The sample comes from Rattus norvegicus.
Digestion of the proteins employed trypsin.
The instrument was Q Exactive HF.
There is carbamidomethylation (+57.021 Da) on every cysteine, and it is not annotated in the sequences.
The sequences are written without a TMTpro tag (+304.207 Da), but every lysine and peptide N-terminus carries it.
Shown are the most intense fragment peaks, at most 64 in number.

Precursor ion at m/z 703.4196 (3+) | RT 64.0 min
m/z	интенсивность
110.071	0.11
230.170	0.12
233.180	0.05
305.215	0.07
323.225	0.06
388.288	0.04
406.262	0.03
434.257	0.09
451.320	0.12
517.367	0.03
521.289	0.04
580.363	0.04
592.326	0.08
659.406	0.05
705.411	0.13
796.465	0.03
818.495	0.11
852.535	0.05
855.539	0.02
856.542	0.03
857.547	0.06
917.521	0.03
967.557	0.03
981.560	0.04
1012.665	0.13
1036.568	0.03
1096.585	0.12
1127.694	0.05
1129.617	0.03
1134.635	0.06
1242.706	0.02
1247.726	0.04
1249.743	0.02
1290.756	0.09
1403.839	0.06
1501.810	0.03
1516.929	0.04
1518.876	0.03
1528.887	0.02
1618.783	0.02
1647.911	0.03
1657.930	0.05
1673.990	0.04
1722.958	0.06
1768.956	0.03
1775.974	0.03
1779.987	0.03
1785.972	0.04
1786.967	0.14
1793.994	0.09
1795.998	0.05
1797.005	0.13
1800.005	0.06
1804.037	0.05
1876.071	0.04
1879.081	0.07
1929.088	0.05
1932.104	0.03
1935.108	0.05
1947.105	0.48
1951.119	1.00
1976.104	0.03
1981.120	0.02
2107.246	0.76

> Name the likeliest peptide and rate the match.
ESALLYDKEK
Reliability: near certain, 99%

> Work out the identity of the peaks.
305.215: tag ion, 406.262: a1, 434.257: b1, 451.320: y1, 521.289: b2, 580.363: y2, 592.326: b3, 705.411: b4, 818.495: b5, 981.560: b6, 1012.665: y3, 1096.585: b7, 1127.694: y4, 1290.756: y5, 1403.839: y6, 1516.929: y7, 1528.887: b8, 1657.930: b9

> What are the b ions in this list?
b1, b2, b3, b4, b5, b6, b7, b8 and b9.

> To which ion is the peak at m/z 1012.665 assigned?
The peak at m/z 1012.665 is y3: the last 3 residues (KEK), charge 1+.